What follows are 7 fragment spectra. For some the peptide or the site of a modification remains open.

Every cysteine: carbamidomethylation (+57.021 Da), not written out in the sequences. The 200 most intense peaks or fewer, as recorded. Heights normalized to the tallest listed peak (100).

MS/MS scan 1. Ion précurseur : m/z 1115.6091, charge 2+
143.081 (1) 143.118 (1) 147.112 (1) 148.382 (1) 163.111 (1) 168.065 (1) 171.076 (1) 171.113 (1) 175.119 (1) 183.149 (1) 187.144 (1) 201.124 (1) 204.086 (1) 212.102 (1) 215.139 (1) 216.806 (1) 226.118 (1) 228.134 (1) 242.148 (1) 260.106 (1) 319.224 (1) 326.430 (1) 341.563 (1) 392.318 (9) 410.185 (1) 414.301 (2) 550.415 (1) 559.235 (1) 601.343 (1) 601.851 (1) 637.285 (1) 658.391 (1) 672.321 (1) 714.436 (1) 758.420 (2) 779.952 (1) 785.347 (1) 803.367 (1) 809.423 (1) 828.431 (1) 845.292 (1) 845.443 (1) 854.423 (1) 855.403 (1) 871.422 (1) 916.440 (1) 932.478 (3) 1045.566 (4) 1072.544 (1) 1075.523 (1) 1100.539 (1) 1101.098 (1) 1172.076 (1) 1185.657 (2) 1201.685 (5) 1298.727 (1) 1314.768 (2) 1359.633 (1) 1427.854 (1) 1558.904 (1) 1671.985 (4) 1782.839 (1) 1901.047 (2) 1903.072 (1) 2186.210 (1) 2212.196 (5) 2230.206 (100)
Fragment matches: 175.119: y1+, 1072.544: y8+, 1185.657: y9+, 1298.727: y10+, 201.124: b2+, 932.478: b8+, 1045.566: b9+, 2230.206: p+
Suggested sequence: SLDPFKPFIIFSNRHE[Methyl]IR [doubtful]; alternatively GGPPPERQINLSNIRAGNLAR [doubtful]; alternatively SLDPFKPFIIFSNR[Methyl]HEIR [doubtful]
Measured neutral mass: 2229.204 Da

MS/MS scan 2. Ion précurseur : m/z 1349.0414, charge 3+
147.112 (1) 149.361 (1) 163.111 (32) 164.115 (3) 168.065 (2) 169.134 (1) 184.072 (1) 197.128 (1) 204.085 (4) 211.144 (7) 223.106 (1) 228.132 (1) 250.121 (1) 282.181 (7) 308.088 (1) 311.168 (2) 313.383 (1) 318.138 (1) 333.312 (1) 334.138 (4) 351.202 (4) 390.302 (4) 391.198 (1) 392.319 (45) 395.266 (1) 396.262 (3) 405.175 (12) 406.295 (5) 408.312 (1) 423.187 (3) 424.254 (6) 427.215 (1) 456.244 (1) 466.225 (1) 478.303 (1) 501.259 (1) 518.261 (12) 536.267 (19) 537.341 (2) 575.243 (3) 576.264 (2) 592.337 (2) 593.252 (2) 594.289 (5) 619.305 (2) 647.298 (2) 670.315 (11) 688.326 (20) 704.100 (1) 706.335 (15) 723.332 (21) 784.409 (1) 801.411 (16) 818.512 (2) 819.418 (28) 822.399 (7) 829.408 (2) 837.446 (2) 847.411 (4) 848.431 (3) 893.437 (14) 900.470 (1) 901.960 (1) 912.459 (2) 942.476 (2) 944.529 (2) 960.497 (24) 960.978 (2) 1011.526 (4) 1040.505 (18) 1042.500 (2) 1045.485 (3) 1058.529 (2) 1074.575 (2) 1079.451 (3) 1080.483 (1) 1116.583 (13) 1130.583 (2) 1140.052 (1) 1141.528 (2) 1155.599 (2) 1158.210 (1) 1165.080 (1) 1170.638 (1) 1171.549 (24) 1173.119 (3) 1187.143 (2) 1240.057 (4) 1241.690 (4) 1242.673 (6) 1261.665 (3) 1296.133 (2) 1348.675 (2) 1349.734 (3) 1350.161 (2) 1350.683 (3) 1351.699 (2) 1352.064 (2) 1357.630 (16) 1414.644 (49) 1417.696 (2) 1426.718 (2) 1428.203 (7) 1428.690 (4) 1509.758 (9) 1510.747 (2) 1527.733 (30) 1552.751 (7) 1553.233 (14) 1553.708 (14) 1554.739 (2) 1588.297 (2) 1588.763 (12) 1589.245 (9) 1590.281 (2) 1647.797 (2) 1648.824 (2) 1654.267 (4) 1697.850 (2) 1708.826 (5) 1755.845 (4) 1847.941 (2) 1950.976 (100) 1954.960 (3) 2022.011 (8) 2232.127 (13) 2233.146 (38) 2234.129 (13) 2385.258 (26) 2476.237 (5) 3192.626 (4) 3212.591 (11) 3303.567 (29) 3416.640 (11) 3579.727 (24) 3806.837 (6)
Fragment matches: 147.112: y1+, 351.202: y3+, 466.225: y4+, 594.289: y5+, 723.332: y6+, 822.399: y7+, 893.437: y8+, 1040.505: y9+, 1171.549: y10+, 1357.630: y11+, 1414.644: y12+, 1527.733: y13+, 1697.850: y15+, 1950.976: y18+, 2022.011: y19+, 1011.526: y19++, 2232.127: y21+, 1116.583: y21++, 1173.119: y22++, 423.187: b4+, 536.267: b5+, 837.446: b8+, 670.315: y11-H2O++, 334.138: b3-H2O+, 405.175: b4-H2O+, 518.261: b5-H2O+, 706.335: b7-H2O+, 819.418: b8-H2O+, 223.106: a2+, 169.134: int. PV-CO, 197.128: int. PV, 211.144: int. LP, 282.181: int. PLA, 395.266: int. LPLA, 424.254: int. PVGGI, 478.303: int. PLAPV, 537.341: int. PVGGII, 2233.146: y21+ isotope
Suggested sequence: SYTAISTIP[Oxidation]ETVGYSLLPLAPVGGIIGWMFAVEQDGFK picked at isotope +1 [fairly confident]
PTMs: oxidation on P9; Backbone bonds with an ion: 20 of 37; Protein: Nidogen-1 (NID1, P14543); Taxon: Homo sapiens; Measured neutral mass: 4044.102 Da (M+1 peak)

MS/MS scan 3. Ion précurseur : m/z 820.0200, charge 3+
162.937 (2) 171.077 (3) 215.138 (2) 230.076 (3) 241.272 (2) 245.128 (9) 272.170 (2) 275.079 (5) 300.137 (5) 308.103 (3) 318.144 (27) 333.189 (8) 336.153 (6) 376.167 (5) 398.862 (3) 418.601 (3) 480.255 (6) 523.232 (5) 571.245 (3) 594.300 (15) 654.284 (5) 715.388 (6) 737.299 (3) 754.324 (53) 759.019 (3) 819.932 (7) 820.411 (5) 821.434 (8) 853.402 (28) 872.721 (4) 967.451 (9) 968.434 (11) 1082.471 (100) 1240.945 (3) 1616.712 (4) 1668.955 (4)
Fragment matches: 333.189: y3+, 480.255: y4+, 594.300: y5+, 754.324: y6+, 853.402: y7+, 968.434: y8+, 1082.471: y9+, 1616.712: y13+, 336.153: b3+, 245.128: y2-NH3+, 737.299: y6-NH3+, 318.144: b3-H2O+, 230.076: int. NN[Deamidated], 275.079: int. CN, 376.167: int. MPF
Suggested sequence: FSTMPFMFCNINN[Deamidated]VCNFASR [tentative]; alternatively FSTMPFMFCNIN[Deamidated]NVCNFASR [tentative]
These differ only in where the modification sits.
Protein: Collagen alpha-5(IV) chain (COL4A5, P29400); Taxon: Homo sapiens; Measured neutral mass: 2457.038 Da

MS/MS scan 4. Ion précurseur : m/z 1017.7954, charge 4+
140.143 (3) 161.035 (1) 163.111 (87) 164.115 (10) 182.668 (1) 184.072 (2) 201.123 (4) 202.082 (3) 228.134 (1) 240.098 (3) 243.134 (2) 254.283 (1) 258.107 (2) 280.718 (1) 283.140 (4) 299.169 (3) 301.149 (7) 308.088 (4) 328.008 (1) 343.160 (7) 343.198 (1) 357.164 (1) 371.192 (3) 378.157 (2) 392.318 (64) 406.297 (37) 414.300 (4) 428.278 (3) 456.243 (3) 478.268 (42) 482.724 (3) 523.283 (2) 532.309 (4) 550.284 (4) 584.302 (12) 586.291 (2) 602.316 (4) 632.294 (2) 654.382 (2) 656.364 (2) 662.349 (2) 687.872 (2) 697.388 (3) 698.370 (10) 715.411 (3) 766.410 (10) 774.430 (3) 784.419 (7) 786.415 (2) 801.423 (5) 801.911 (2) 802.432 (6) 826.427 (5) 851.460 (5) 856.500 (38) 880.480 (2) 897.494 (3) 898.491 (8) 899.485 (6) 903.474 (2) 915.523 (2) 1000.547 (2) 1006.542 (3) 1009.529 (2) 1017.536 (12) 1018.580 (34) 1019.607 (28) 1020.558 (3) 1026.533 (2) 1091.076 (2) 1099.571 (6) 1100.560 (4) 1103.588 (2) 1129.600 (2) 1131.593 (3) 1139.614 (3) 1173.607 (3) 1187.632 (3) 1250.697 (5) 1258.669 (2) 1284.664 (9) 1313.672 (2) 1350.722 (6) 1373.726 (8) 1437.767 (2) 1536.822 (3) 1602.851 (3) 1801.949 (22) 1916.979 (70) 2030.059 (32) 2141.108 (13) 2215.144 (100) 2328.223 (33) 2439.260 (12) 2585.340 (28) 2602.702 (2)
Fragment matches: 532.309: y5+, 774.430: y7+, 903.474: y8+, 1131.593: y10+, 1373.726: y12+, 801.423: y14++, 1801.949: y16+, 1916.979: y17+, 2030.059: y18+, 2215.144: y20+, 2328.223: y21+, 2585.340: y23+, 202.082: b2+, 301.149: b3+, 602.316: b6+, 802.432: b8+, 915.523: b9+, 1006.542: y18-H2O++, 2141.108: y19-NH3+, 1099.571: y20-NH3++, 2439.260: y22-NH3+, 1284.664: y23-NH3++, 184.072: b2-H2O+, 283.140: b3-H2O+, 584.302: b6-H2O+, 697.388: b7-H2O+, 698.370: b7-NH3+, 784.419: b8-H2O+, 897.494: b9-H2O+, 898.491: b9-NH3+, 201.123: int. VT, 228.134: int. IN, 240.098: int. EQ-H2O, 243.134: int. LE, 258.107: int. EQ, 299.169: int. QLG, 343.160: int. IND, 371.192: int. LEQ, 456.243: int. IIND
Suggested sequence: NSVTSLLSIINDLLEQLGQLDTVDLNKLN[Deamidated]EIEGTLNK [fairly confident]; alternatively NSVTSLLSIINDLLEQLGQLDTVDLN[Deamidated]KLNEIEGTLNK [doubtful]
These differ only in where the modification sits.
PTMs: deamidation on N29; Backbone bonds with an ion: 17 of 36; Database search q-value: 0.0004; Protein: Laminin subunit gamma-1 (LAMC1, P11047); Taxon: Homo sapiens; Measured neutral mass: 4067.152 Da

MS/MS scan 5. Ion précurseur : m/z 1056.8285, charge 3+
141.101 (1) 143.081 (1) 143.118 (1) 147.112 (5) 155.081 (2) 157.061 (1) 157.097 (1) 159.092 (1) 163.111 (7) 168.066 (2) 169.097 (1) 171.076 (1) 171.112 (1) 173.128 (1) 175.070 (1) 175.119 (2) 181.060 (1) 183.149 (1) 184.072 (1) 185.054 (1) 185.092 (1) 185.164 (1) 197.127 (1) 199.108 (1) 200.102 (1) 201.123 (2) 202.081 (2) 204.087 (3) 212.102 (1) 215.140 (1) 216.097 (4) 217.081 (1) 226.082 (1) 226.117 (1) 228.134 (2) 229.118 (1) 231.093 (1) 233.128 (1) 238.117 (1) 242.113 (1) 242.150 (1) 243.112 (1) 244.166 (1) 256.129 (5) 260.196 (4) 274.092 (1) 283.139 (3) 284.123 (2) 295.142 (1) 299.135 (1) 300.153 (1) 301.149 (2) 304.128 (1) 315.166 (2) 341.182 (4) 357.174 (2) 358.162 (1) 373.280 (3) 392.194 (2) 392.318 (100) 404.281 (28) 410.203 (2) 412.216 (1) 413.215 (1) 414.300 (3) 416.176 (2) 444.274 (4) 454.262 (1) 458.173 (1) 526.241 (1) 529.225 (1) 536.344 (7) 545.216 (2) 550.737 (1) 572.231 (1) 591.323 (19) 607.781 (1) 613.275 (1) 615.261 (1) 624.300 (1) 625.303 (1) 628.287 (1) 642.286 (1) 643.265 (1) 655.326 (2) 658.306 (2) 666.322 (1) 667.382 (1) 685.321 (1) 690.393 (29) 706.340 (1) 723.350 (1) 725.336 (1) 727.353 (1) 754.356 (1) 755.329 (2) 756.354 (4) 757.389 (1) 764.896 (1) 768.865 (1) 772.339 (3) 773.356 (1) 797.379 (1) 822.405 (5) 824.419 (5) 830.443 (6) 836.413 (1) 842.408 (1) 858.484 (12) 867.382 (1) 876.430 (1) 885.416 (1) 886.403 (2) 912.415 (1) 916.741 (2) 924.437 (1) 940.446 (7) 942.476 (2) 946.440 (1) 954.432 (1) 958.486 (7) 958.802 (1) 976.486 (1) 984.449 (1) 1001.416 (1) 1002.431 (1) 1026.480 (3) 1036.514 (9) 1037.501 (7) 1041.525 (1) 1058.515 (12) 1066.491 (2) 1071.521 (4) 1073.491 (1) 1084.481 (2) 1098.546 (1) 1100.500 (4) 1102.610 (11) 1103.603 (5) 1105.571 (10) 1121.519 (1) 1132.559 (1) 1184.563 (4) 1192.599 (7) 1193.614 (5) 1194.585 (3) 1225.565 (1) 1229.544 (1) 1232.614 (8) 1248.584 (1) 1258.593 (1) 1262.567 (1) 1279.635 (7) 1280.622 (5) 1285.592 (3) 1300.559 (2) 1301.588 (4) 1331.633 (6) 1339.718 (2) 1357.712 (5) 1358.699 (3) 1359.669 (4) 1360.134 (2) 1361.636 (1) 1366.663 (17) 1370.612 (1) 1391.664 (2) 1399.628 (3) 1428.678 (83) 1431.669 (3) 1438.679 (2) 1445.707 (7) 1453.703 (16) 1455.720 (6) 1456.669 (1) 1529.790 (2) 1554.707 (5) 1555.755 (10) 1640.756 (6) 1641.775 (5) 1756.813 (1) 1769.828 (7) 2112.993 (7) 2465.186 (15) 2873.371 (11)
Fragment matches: 147.112: y1+, 260.196: y2+, 373.280: y3+, 536.344: y4+, 667.382: y5+, 830.443: y6+, 1105.571: y8+, 1192.599: y9+, 1279.635: y10+, 1366.663: y11+, 1453.703: y12+, 727.353: y12++, 1769.828: y15+, 885.416: y15++, 202.081: b2+, 301.149: b3+, 416.176: b4+, 545.216: b5+, 658.306: b6+, 772.339: b7+, 1001.416: b9+, 1300.559: b12+, 1399.628: b13+, 768.865: y13-H2O++, 1026.480: y18-NH3++, 184.072: b2-H2O+, 185.054: b2-NH3+, 283.139: b3-H2O+, 284.123: b3-NH3+, 755.329: b7-NH3+
Suggested sequence: NSVDELNNN[Deamidated]VEAVSQTSSSSFQYMYLLK [tentative]; alternatively NSVDELNN[Deamidated]NVEAVSQTSSSSFQYMYLLK [tentative]
These differ only in where the modification sits.
Protein: Fibrinogen beta chain (FGB, P02675); Taxon: Homo sapiens; Measured neutral mass: 3167.464 Da

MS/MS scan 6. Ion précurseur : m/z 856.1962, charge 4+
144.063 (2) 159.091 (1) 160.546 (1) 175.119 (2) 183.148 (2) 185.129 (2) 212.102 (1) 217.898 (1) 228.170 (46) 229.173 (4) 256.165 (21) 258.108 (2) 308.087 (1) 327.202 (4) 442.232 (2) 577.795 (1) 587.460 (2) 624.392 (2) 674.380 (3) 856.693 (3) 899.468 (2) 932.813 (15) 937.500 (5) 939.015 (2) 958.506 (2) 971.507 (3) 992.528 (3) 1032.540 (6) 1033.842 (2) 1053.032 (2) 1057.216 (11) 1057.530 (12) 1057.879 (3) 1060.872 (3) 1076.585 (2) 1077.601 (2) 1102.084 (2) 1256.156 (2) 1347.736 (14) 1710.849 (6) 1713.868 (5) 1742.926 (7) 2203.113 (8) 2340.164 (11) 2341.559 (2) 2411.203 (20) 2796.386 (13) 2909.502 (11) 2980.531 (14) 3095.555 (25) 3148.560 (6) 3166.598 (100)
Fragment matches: 175.119: y1+, 624.392: y5+, 1076.585: y9+, 1347.736: y12+, 674.380: y12++, 937.500: y17++, 2203.113: y20+, 1102.084: y20++, 2340.164: y21+, 2411.203: y22+, 2796.386: y26+, 932.813: y26+++, 2909.502: y27+, 2980.531: y28+, 3095.555: y29+, 1032.540: y29+++, 3166.598: y30+, 256.165: b2+, 327.202: b3+, 442.232: b4+, 3148.560: y30-H2O+, 228.170: a2+, 185.129: int. AL, 212.102: int. PN, 258.108: int. ADA, 229.173: a2+ isotope
Suggested sequence: K[Formyl]VADALTNAVAHVDDMPNALSALSDLHAHKLR [tentative]
Measured neutral mass: 3420.756 Da

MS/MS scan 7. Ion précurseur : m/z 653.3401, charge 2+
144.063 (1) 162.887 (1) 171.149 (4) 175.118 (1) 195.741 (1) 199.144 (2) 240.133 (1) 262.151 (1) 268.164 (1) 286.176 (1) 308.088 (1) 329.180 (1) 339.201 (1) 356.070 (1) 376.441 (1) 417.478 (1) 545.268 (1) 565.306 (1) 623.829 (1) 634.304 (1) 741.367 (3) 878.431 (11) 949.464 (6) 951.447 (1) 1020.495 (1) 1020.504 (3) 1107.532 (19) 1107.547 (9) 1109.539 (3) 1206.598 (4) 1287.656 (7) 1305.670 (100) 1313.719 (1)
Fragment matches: 175.118: y1+, 951.447: y8+, 1107.532: y9+, 1206.598: y10+, 199.144: b2+, 545.268: y9-H2O++, 171.149: a2+, 1305.670: p+
Suggested sequence: VVRGE[Methyl]GMPQYR [doubtful]; alternatively VVR[Methyl]GEGMPQYR [doubtful]
These differ only in where the modification sits.
Measured neutral mass: 1304.666 Da

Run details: Sample: Homo sapiens. Protease for the digest: trypsin. Tandem mass spectra were obtained on Q Exactive.